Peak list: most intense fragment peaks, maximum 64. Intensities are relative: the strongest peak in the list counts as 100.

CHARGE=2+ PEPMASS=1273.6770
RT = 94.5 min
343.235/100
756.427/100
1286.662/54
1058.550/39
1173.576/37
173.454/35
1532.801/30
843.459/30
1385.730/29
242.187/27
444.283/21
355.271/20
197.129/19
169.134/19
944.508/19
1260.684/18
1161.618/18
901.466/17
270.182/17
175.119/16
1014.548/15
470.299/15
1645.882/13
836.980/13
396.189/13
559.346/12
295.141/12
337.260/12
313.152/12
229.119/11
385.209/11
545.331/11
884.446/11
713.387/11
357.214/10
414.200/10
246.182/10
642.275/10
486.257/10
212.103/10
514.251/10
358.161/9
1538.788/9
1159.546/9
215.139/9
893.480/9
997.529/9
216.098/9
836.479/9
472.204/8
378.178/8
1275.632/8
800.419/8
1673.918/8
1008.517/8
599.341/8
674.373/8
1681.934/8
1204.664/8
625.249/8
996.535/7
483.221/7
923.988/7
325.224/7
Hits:
1. LKLDENSTLFVLDNTSPNTTPVK (prob. 99%)
Theoretical neutral mass: 2545.3275 Da | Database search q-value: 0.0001 | Stretches of unproven order: L1-K2, P17-N18, V22-K23
Ion assignments: 343.235 [y_3], 756.427 [y_7], 1286.662 [y_12], 1058.550 [y_10], 1173.576 [y_11], 1532.801 [y_14], 843.459 [y_8], 1385.730 [y_13], 242.187 [b_2], 444.283 [y_4], 355.271 [b_3], 197.129 [int. PV], 169.134 [int. PV-28], 944.508 [y_9], 1260.684 [b_11], 1161.618 [b_10], 901.466 [b_8], 1014.548 [b_9], 470.299 [b_4], 1645.882 [y_15], 295.141 [int. PNT-18], 337.260 [b_3-18], 313.152 [int. PNT], 229.119 [int. LD], 545.331 [y_5], 884.446 [b_8-17], 713.387 [b_6], 357.214 [int. KLD], 414.200 [int. PNTT], 246.182 [y_2], 486.257 [int. KLDE], 212.103 [int. PN], 358.161 [int. LDE], 215.139 [int. TL], 997.529 [b_9-17], 216.098 [int. NT], 472.204 [int. LDEN], 800.419 [b_7], 599.341 [b_5], 996.535 [b_9-18], 325.224 [y_3-18]

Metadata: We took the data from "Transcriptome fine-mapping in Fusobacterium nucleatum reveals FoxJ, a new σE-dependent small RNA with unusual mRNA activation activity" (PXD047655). The sample derives from Fusobacterium nucleatum subsp. nucleatum ATCC 23726. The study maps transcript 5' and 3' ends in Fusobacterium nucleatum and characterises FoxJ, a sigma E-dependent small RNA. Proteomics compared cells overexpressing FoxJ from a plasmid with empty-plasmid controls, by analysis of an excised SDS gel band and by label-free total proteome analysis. The sample: strain: ATCC 23726; material: cells; genome: NZ_CP028109.1. Cleavage enzyme: trypsin. MS2 spectra: HCD, acquired on Orbitrap Fusion.